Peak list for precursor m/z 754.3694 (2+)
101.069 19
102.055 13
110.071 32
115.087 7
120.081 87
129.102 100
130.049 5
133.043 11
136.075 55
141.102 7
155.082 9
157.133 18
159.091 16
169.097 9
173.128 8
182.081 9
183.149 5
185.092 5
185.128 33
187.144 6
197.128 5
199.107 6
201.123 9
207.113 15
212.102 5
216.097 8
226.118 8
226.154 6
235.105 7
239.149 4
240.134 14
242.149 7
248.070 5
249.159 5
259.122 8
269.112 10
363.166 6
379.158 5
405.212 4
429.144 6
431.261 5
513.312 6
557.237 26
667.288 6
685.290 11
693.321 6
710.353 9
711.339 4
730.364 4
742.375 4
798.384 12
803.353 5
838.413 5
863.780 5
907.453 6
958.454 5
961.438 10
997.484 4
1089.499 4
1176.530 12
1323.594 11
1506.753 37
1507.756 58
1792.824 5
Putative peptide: IAFSQYLQKC(+57.02)SY
Chance of being right: 0.99
Chemical formula: C69H102N16O20S
Precursor error: +4.3 ppm
Intensity explained: 43%
Backbone bonds with an ion: 10 of 11
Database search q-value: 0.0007
Protein match: Albumin (Alb, P07724)
Residues: 49-60
Organism: Mus musculus
Precursor neutral mass: 1506.724 Da
Peaks accounted for: y1 182.081 | y2 269.112 | y3 429.144 | y4 557.237 | y5 685.290 | y6 798.384 | y7 961.438 | y8 1089.499 | y9 1176.530 | y10 1323.594 | b2 185.128 | b6 710.353 | y5-H2O 667.288 | b6-NH3 693.321 | a2 157.133 | internal FSQ 363.166 | internal SQY 379.158 | internal QYL 405.212 | immonium Q 101.069 | immonium F 120.081 | immonium C(cam) 133.043 | immonium Y 136.075

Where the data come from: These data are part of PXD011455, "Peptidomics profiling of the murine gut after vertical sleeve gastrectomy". Sample origin: Mus musculus. A protease was not used on the sample before the peptides were measured. Instrument = Q Exactive.